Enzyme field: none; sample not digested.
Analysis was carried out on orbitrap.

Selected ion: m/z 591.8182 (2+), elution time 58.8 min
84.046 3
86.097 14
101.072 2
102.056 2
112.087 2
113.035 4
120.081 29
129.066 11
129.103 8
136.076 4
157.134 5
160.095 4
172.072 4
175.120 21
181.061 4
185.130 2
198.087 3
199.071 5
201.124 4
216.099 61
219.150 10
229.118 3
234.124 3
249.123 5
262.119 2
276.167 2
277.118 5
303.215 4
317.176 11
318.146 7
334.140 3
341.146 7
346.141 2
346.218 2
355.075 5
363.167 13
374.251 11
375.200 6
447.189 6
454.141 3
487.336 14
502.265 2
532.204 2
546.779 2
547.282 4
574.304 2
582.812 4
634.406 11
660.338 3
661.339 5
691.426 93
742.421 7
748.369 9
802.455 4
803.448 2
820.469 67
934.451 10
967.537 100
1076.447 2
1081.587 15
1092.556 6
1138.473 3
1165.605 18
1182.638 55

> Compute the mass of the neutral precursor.
1181.622 Da; that is (m/z − 1.00728) times 2.

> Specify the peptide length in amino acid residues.
10 residues.

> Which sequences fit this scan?
TNFEGFLAKR
Probability: 99%

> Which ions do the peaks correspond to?
y1	175.120
y2	303.215
y3	374.251
y4	487.336
y5	634.406
y6	691.426
y6 2+	346.218
y7	820.469
y8	967.537
y9	1081.587
b2	216.099
b3	363.167
y7-H2O	802.455
y7-NH3	803.448
b2-H2O	198.087
b2-NH3	199.071
b3-NH3	346.141
b5-NH3	532.204
parent-H2O 2+	582.812
parent	1182.638
int(LA-CO)	157.134
int(LA)	185.130
int(NF-CO)	234.124
int(FE-CO)	249.123
int(NF)	262.119
int(FE)	277.118
int(FEG)	334.140
immonium E-H2O	84.046
immonium L/I	86.097
immonium E	102.056
immonium R-NH3	112.087
immonium F	120.081

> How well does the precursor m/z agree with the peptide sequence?
The mass error is +2.1 ppm, as the calculated m/z is 591.8169.